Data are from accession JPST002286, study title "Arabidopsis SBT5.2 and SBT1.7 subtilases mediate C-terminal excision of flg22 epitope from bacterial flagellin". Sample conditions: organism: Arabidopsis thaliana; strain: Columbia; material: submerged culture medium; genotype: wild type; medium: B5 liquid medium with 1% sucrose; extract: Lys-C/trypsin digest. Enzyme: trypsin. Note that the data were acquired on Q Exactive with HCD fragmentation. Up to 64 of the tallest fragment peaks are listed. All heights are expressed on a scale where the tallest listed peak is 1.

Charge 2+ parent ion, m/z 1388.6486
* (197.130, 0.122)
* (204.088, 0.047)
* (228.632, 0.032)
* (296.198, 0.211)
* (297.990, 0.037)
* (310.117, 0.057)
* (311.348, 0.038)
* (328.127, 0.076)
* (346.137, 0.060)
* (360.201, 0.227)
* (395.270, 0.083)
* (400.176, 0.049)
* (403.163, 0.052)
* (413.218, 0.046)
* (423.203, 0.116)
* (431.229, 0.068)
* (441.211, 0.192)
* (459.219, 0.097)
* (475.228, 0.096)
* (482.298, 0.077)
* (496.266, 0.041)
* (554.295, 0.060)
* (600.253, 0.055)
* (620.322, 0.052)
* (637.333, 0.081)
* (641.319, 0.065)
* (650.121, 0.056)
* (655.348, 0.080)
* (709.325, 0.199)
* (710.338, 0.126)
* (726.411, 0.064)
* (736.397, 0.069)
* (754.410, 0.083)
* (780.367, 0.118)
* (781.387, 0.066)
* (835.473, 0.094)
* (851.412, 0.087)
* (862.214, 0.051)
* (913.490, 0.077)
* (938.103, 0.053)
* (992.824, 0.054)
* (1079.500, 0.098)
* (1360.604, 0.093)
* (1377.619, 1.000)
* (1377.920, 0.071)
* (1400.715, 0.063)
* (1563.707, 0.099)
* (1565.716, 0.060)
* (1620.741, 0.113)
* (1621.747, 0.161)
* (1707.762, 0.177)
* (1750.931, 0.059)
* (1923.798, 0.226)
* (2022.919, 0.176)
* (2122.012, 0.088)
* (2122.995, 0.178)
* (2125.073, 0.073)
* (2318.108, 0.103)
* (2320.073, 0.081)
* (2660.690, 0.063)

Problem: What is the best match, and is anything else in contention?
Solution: {"SGGGSLPVVVSESGWPSNGGNAASFDNAR": "99%"}

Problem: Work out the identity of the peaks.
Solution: 360.20 (y3+), 475.23 (y4+), 709.33 (y6+), 780.37 (y7+), 851.41 (y8+), 1079.50 (y11+), 1377.62 (y14+), 1563.71 (y15+), 1620.74 (y16+), 1707.76 (y17+), 1923.80 (y19+), 2022.92 (y20+), 2122.01 (y21+), 2318.11 (y23+), 346.14 (b5+), 459.22 (b6+), 655.35 (b8+), 754.41 (b9+), 1360.60 (y14-NH3+), 328.13 (b5-H2O+), 441.21 (b6-H2O+), 637.33 (b8-H2O+), 736.40 (b9-H2O+), 835.47 (b10-H2O+), 431.23 (a6+), 197.13 (internal-PV), 296.20 (internal-PVV), 395.27 (internal-PVVV), 482.30 (internal-PVVVS), 1621.75 (y16+ M+1)

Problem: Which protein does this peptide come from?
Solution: Probable glucan endo-1,3-beta-glucosidase At4g16260 (At4g16260, Q8VZJ2, Arabidopsis thaliana), residues 246 to 274; number of other genes with the same peptide: 5.

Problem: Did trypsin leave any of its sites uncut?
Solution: There are none.

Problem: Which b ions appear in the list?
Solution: b5, b6, b8 and b9.